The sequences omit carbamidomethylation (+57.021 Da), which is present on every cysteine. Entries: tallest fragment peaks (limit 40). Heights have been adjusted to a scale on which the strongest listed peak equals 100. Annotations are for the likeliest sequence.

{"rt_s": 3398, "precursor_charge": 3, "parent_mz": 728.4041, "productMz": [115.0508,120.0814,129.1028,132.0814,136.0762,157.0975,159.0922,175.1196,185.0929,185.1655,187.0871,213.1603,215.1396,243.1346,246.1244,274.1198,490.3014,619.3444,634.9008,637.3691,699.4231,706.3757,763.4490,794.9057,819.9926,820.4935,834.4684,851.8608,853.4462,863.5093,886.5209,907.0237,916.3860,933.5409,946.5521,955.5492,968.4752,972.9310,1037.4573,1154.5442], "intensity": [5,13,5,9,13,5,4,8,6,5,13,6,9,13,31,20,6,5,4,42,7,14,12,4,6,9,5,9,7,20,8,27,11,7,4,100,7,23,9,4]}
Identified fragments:
m/z 175.1196: y(1) +R
m/z 886.5209: y(8)
m/z 634.9008: y(11)^2 +LLR
m/z 699.4231: y(12)^2 +E
m/z 763.4490: y(13)^2 +Q
m/z 819.9926: y(14)^2 +L
m/z 863.5093: y(15)^2 +S
m/z 907.0237: y(16)^2 +S
m/z 955.5492: y(17)^2 +P
m/z 637.3691: y(17)^3
m/z 274.1198: b(2) +SW
m/z 946.5521: y(17)-H2O^2
m/z 246.1244: a(2)
m/z 129.1028: int(GV-CO)
m/z 157.0975: int(GV)
m/z 185.0929: int(PS)
m/z 185.1655: int(VI-CO)
m/z 213.1603: int(VI)
m/z 215.1396: int(EL-CO)
m/z 243.1346: int(EL)
m/z 120.0814: imm(F)
m/z 159.0922: imm(W)
m/z 820.4935: y(14)^2 M+1
Interpretation: SWPSSLQELLRPTFPGVIR
Match probability: 99%
Elemental formula: C101H159N27O27
Calculated mass: 2182.1899 Da
Intensity explained: 71%
Bond coverage: 9 of 18
Protein match: UDP-glucose:glycoprotein glucosyltransferase 1 (UGGT1, Q9NYU2)
Residues: 472-490
Species: Homo sapiens

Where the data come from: Source species: Homo sapiens. Precursors were fragmented using HCD.